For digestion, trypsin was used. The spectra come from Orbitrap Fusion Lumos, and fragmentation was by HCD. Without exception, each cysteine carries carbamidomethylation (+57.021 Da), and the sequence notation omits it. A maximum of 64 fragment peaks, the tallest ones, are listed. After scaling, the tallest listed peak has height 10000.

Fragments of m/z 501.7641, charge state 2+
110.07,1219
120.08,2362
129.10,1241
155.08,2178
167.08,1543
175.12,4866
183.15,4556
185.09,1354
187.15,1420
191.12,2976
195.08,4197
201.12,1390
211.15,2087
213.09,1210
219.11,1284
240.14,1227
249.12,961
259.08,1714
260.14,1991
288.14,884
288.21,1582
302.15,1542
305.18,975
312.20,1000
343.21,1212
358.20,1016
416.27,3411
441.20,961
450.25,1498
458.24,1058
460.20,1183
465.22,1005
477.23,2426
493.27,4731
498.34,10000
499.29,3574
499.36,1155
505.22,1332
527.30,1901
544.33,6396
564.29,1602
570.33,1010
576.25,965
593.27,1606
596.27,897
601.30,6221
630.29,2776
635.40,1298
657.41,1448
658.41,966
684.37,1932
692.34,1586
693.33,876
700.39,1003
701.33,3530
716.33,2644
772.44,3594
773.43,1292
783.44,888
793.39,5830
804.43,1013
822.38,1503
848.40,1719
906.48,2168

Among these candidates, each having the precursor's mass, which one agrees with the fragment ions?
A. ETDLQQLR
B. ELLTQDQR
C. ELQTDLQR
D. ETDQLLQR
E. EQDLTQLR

A. The b and y ions that match come to 6 for A, 1 for B, 2 for C, 4 for D and 3 for E.

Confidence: confident
Interpreted peaks: y1 at 175.12 | b2-H2O at 213.09 | y2 at 288.21 | y3 at 416.27 | b4-H2O at 441.20 | y4-NH3 at 527.30 | y4 at 544.33 | y5 at 657.41 | y6 at 772.44